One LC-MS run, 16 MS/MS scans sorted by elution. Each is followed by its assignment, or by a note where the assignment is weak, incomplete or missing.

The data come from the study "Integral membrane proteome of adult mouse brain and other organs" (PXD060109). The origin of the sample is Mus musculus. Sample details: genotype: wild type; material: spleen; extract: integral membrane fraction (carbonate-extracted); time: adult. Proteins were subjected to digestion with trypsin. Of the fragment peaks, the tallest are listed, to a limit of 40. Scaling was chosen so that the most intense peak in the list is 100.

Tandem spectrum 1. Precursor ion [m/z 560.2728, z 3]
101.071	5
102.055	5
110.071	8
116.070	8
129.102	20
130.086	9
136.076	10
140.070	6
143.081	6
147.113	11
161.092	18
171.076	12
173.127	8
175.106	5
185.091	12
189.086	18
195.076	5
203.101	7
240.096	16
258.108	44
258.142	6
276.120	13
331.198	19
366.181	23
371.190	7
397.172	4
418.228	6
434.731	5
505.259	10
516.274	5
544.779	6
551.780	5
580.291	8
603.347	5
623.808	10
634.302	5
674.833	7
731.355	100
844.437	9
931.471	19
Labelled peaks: y1 147.113, y5 603.347, y7++ 434.731, y8++ 516.274, y9++ 544.779, y10++ 580.291, y11++ 623.808, y1-H2O 129.102, y1-NH3 130.086, y2-NH3 258.142, a1 102.055, a2 203.101, imm Q 101.071, imm H 110.071, imm Y 136.076
Rank 1: ETTTSAGYHQSIQQK - secure
Bond coverage: 7 of 14
Neutral mass: 1677.797 Da

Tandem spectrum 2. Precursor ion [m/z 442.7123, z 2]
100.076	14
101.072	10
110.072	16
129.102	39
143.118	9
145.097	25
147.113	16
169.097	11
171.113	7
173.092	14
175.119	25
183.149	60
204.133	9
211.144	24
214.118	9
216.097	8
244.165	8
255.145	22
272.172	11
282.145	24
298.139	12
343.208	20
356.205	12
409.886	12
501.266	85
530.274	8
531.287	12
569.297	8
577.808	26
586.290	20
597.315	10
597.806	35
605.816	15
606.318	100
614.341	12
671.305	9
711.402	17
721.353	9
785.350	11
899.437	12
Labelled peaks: y1 147.113, y5 671.305, y6 785.350, b2 214.118, y1-H2O 129.102, y6-CH4SO 721.353, b3-NH3 298.139
Rank 1: VNTEFM[+15.9949]K - probable
Bond coverage: 3 of 6
Neutral mass: 883.410 Da

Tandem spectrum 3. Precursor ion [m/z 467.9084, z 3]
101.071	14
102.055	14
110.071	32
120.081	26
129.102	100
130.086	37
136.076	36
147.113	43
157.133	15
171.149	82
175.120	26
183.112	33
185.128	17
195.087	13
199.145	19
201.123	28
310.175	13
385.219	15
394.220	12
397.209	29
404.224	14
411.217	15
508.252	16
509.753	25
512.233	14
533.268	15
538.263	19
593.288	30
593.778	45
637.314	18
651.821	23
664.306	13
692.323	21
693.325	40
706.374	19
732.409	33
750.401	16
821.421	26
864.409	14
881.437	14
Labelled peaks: y1 147.113, y2 310.175, y3 397.209, y4 512.233, y7 881.437, y8++ 509.753, y9++ 538.263, y11++ 651.821, b2 199.145, y1-H2O 129.102, y1-NH3 130.086, y7-NH3 864.409, y10-H2O++ 593.288, y10-NH3++ 593.778, a2 171.149, GH internal 195.087, imm Q 101.071, imm H 110.071, imm Y 136.076
Rank 1: VVQGHQQLDSYK - secure
Bond coverage: 9 of 11
Neutral mass: 1400.703 Da

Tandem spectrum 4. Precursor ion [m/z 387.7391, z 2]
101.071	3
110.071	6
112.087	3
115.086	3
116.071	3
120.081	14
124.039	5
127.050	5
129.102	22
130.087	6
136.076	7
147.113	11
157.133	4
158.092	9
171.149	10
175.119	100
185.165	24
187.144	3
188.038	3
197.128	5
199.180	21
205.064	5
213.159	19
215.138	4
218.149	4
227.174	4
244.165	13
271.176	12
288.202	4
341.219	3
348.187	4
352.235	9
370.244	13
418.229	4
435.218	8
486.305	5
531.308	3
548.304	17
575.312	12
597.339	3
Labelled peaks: y1 147.113, y3 348.187, y4 435.218, y5 548.304, b2 227.174, y1-H2O 129.102, y1-NH3 130.087, a2 199.180
Rank 1: LIISSNK - probable
Bond coverage: 4 of 6
Neutral mass: 773.464 Da

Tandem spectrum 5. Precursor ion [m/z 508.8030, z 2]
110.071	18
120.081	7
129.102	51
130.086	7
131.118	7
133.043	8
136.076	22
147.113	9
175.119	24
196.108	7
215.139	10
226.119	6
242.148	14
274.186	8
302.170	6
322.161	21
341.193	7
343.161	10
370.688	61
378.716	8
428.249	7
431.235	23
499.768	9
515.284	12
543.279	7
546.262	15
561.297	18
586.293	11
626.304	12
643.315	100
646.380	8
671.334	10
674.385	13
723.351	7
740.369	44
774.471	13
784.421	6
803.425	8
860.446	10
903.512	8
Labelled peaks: y1 147.113, y6 646.380, y7 774.471, y8 903.512, y1-H2O 129.102, y1-NH3 130.086, y5-H2O 515.284, a2 215.139
Rank 1: IEKLEVGTK - probable
Bond coverage: 4 of 8
Neutral mass: 1015.591 Da

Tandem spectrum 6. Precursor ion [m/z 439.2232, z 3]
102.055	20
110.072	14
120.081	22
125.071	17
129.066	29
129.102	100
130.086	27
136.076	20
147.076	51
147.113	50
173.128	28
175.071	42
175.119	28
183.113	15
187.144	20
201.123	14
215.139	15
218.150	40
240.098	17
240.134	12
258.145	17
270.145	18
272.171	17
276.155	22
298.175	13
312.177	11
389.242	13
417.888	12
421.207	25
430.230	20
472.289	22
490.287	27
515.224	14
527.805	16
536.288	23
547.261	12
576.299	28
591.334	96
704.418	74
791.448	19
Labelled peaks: y1 147.113, y2 218.150, y5 547.261, y10++ 536.288, y1-H2O 129.102, y1-NH3 130.086, y2-NH3 201.123, y11-NH3++ 576.299, parent-CH4SO+++ 417.888, imm E 102.055
Rank 1: M[+15.9949]PPGEIKVDDAK - probable
Bond coverage: 4 of 11
Neutral mass: 1314.648 Da

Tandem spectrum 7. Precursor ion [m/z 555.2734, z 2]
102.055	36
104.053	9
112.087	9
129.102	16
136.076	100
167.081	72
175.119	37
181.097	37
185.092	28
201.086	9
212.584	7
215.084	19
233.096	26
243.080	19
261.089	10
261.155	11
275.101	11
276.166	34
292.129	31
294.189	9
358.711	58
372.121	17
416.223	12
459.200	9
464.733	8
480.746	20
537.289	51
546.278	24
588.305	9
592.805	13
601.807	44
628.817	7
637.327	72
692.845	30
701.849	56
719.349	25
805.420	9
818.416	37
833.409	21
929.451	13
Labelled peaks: y2 261.155, y5 588.305, y6 719.349, y7 818.416, b2 292.129, y1-H2O 129.102, y8-NH3 929.451, b2-NH3 275.101, VMNN internal 459.200, imm M 104.053, imm Y 136.076
Rank 1: YQVMNNVNK - secure
Bond coverage: 4 of 8
Neutral mass: 1108.532 Da

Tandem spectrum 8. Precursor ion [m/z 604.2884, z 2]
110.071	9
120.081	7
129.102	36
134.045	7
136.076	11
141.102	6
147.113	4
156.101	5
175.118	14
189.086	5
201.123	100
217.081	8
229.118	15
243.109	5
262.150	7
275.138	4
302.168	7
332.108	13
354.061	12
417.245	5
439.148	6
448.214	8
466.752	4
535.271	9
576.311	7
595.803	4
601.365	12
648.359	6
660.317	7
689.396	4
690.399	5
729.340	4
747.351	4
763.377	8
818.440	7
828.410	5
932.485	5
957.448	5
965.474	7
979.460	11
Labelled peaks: y1 134.045, y5 535.271, y6 648.359, y7 763.377, y9 979.460, b2 229.118, b9-H2O 957.448, a2 201.123, SED internal 332.108
Rank 1: DISEDLKSSVD - secure
Bond coverage: 5 of 10
Neutral mass: 1206.562 Da

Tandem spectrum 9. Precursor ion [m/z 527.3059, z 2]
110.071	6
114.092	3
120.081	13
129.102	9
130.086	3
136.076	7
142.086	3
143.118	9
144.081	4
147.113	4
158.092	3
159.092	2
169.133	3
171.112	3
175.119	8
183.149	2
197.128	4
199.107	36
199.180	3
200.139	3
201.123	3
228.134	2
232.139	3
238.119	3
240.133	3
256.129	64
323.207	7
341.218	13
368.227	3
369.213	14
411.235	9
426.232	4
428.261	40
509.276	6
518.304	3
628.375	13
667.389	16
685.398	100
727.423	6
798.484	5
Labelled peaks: y1 175.119, y7 685.398, b2 199.107, b4 369.213, y1-NH3 158.092, y7-H2O 667.389, b6-H2O 509.276, a2 171.112, a4 341.218, parent-H2O++ 518.304, PV-CO internal 169.133, PV internal 197.128, PVASA internal 426.232
Rank 1: TPVASAALPAR - outside chance
Neutral mass: 1052.597 Da

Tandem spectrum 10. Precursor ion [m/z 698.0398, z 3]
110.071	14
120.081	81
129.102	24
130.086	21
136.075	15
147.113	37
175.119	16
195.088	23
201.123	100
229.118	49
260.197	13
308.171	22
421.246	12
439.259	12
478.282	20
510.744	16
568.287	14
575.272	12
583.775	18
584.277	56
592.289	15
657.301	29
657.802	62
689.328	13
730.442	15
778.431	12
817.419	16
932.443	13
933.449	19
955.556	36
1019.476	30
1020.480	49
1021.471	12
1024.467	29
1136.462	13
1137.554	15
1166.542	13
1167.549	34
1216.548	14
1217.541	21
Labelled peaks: y1 147.113, y2 260.197, y7 730.442, y9 955.556, y9++ 478.282, b2 229.118, b9 1024.467, b10 1137.554, y1-H2O 129.102, y1-NH3 130.086, y8-NH3++ 421.246, a2 201.123
Rank 1: LDRNPSPDELPQVGNLSLK - probable
Bond coverage: 6 of 18
Neutral mass: 2091.098 Da
Further peaks fit a co-eluting peptide: GHIPYPLPPNYSYGLC[+57.0215]SR (3+, m/z 697.68): y1 175.119, b2 195.088, b3 308.171, b5 568.287, y5 592.289, y10 1216.548

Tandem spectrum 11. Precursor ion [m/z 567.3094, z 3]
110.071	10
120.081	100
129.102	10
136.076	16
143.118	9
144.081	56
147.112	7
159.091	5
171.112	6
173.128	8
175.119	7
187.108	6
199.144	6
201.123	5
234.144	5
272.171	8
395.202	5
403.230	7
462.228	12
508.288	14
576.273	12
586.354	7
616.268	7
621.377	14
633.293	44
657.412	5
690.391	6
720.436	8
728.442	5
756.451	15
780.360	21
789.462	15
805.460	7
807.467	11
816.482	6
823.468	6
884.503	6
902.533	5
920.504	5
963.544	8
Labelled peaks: y1 147.112, y2 234.144, y5 462.228, y6 576.273, y7 633.293, y8 780.360, b2 201.123, b4 395.202, b5 508.288, b7 720.436, b8 807.467, y1-H2O 129.102, y7-NH3 616.268, b8-H2O 789.462, a2 173.128, VS internal 187.108, imm H 110.071, imm F 120.081
Rank 1: VTGHILVSLFGNGGNSK - secure
Bond coverage: 11 of 16
Neutral mass: 1698.906 Da

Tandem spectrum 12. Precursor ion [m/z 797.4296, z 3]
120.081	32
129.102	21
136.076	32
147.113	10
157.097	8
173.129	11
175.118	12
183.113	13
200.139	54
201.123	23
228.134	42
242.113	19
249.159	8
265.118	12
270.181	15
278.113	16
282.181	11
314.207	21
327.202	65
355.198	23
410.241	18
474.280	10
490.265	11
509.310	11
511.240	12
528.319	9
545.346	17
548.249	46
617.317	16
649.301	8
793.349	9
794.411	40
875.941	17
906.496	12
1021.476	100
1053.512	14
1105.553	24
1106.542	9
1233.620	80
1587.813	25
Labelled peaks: y1 147.113, y10 1233.620, y10++ 617.317, y14 1587.813, y14++ 794.411, y15++ 875.941, b2 228.134, b3 327.202, y1-H2O 129.102, b4-H2O 410.241, b5-H2O 509.310, a2 200.139, VT-CO internal 173.129, VT-H2O internal 183.113, VT internal 201.123, PSG internal 242.113, LVT internal 314.207, PSGI internal 355.198, imm Y 136.076
Rank 1: NLVTVLYPSGIPDDQLQAYRK - probable
Bond coverage: 6 of 20
Neutral mass: 2389.267 Da

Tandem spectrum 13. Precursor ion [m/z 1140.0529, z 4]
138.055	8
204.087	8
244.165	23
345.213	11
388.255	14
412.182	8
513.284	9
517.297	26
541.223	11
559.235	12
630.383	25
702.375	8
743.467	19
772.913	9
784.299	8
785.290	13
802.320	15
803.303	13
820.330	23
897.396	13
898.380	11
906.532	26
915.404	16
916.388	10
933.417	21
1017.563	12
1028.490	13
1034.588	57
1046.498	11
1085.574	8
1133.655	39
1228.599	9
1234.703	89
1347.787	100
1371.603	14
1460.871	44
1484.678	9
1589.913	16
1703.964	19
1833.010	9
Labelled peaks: y2 244.165, y3 345.213, y8 1028.490, y11 1371.603, y12 1484.678, b14++ 772.913
Rank 1: VGETTPDKLFTLIEVEC[+57.0215]LGAC[+57.0215]VNAPMVQINDNYYEDLTPK - uncertain
Neutral mass: 4556.182 Da
Further peaks fit a co-eluting peptide: TTGSTENEILTVQYLLEQIK (2+, m/z 1140.60): y3 388.255, y4 517.297, y5 630.383, y6 743.467, b8 820.330, y7 906.532, b9 933.417, y8 1034.588, b10 1046.498, y9 1133.655, y10 1234.703, y11 1347.787, y12 1460.871, y13 1589.913, y14 1703.964, y15 1833.010

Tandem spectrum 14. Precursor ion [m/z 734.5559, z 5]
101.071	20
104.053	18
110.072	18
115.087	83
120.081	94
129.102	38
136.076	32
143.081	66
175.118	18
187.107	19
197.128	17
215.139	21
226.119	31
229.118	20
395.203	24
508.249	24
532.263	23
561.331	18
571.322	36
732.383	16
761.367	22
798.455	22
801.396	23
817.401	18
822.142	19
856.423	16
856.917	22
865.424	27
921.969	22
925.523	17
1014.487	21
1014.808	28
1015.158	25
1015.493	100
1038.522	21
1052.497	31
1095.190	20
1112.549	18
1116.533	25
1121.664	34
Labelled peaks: y1 175.118, y3 395.203, y4 532.263, y6 732.383, y9 1015.493, y9++ 508.249, y10 1116.533, y14++ 801.396, y15++ 865.424, y16++ 921.969, y25+++ 1014.487, y27+++ 1095.190, b2 143.081, y15-H2O++ 856.423, y15-NH3++ 856.917, a2 115.087, SV internal 187.107, VE internal 229.118, imm Q 101.071, imm M 104.053, imm H 110.072, imm F 120.081, imm Y 136.076
Rank 1: AAGSVELFFDHC[+57.0215]LFTMLQELDKTPGESLHGYR - probable
Bond coverage: 12 of 31
Neutral mass: 3667.743 Da

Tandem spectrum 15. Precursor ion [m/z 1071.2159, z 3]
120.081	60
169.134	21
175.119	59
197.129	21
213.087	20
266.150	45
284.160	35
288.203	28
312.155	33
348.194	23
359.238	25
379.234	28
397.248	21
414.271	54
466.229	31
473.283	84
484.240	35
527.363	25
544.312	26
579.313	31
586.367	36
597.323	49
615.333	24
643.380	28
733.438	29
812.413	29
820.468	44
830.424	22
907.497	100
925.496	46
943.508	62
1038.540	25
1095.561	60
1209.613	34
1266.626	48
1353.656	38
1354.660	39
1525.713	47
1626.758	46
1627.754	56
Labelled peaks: y1 175.119, y2 288.203, y3 359.238, y4 473.283, y5 586.367, y6 733.438, y7 820.468, y8 907.497, y9 1038.540, y10 1095.561, y11 1209.613, y12 1266.626, y13 1353.656, y15 1525.713, y16 1626.758, b6 615.333, b8 830.424, b9 943.508, b2-H2O 213.087, b3-H2O 312.155, b5-H2O 484.240, b6-H2O 597.323, b8-H2O 812.413, b9-H2O 925.496, PV-CO internal 169.134, PV internal 197.129, PVS-H2O internal 266.150, PVS internal 284.160, SIF internal 348.194, PVSIF internal 544.312, PVSIFV internal 643.380, imm F 120.081, y13 iso1 1354.660, y16 iso1 1627.754
Rank 1: ETVATLSQIPVSIFVTGDSGNGMSSFINALR - secure
Bond coverage: 18 of 30
Neutral mass: 3210.626 Da

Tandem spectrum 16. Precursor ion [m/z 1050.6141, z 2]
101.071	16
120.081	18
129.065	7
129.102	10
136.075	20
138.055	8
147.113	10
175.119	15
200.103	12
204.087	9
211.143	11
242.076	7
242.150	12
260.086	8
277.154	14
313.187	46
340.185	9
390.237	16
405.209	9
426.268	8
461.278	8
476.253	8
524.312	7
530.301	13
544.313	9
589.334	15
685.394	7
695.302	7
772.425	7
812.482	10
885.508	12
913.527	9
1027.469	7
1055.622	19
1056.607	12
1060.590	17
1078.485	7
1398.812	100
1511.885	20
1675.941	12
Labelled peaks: y1 175.119, y4 530.301, y6 772.425, y7 885.508, y9 1055.622, y12 1398.812, y13 1511.885, b3 313.187, b4 426.268, b5 589.334, b6-NH3 685.394, AQ internal 200.103, LP internal 211.143, QL internal 242.150, LY internal 277.154, LYL internal 390.237, QLY internal 405.209, imm Q 101.071, imm F 120.081, imm Y 136.075
Rank 1: IAQLYLPFVGLLLENIQR - secure
Bond coverage: 9 of 17
Neutral mass: 2099.214 Da